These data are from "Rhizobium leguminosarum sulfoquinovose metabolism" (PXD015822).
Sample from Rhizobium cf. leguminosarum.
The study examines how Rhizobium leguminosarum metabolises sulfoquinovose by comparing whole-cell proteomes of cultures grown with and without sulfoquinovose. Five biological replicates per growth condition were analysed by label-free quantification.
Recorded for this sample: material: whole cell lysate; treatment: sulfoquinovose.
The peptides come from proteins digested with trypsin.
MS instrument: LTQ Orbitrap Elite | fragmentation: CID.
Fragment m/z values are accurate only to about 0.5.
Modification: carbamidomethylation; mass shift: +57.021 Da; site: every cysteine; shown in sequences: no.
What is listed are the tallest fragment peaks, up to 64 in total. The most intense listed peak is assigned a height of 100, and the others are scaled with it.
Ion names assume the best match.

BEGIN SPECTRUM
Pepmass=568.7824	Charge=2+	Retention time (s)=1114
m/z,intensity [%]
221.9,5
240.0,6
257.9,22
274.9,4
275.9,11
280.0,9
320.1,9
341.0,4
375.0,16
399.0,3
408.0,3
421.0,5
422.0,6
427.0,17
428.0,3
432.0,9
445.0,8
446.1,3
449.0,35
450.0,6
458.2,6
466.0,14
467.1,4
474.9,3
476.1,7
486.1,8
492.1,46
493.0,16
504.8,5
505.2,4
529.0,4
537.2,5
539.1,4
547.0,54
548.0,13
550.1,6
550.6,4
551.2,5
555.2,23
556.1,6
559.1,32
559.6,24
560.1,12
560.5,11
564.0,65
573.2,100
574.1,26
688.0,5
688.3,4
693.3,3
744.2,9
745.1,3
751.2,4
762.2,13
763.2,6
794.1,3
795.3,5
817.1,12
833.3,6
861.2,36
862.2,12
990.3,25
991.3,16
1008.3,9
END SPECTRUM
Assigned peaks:
275.9 y2
375.0 y3
476.1 y4
573.2 y5
688.3 y6
817.1 y7
320.1 b2
449.0 b3
564.0 b4
762.2 b6
861.2 b7
990.3 b8
257.9 y2-H2O
458.2 y4-H2O
555.2 y5-H2O
432.0 b3-NH3
547.0 b4-NH3
744.2 b6-H2O
421.0 a3
833.3 a7
559.6 precursor-H2O^2
450.0 b3 isotope
548.0 b4-NH3 isotope
574.1 y5 isotope
763.2 b6 isotope
862.2 b7 isotope
991.3 b8 isotope
ID: RYEDPTVEK, firm, 99%
Modified residues: none; Chemical formula: C49H77N13O18; Calculated mass: 1135.5510 Da; Precursor error: -0.6 ppm; Backbone bonds with an ion: 7 of 8; Precursor neutral mass: 1135.550 Da; Order not fixed by the main ion series: R1-Y2